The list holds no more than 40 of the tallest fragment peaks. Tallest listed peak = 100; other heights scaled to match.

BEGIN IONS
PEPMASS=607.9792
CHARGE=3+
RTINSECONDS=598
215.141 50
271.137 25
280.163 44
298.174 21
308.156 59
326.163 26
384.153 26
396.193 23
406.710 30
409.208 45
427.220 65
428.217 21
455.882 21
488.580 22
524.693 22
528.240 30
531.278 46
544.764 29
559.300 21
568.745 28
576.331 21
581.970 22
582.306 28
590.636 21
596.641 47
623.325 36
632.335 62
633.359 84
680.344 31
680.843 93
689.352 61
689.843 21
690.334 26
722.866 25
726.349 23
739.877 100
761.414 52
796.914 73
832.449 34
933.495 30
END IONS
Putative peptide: ETLTNTTQTAQGKEATK (confidence 0.99)
Mods: none
Theoretical neutral mass: 1820.9116 Da
Error: +2.3 ppm
Cleavages seen: 9 of 16
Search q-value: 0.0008
Source protein: Seed biotin-containing protein SBP65 (LOC101504303, A0A1S2XET4)
Organism: Cicer arietinum
Observed mass: 1820.916 Da
Residues the ladder does not order: E1-L3, K13-K17
Identified fragments: 576.331: y5, 633.359: y6, 761.414: y7, 832.449: y8, 933.495: y9, 531.278: y10++, 632.335: y12++, 689.352: y13++, 739.877: y14++, 559.300: y5-NH3, 280.163: y5-NH3++, 623.325: y12-H2O++, 680.344: y13-H2O++, 680.843: y13-NH3++, 427.220: b4-H2O

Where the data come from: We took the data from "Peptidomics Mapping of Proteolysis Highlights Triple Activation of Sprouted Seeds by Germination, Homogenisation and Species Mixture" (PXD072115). Spectrometer: timsTOF Pro.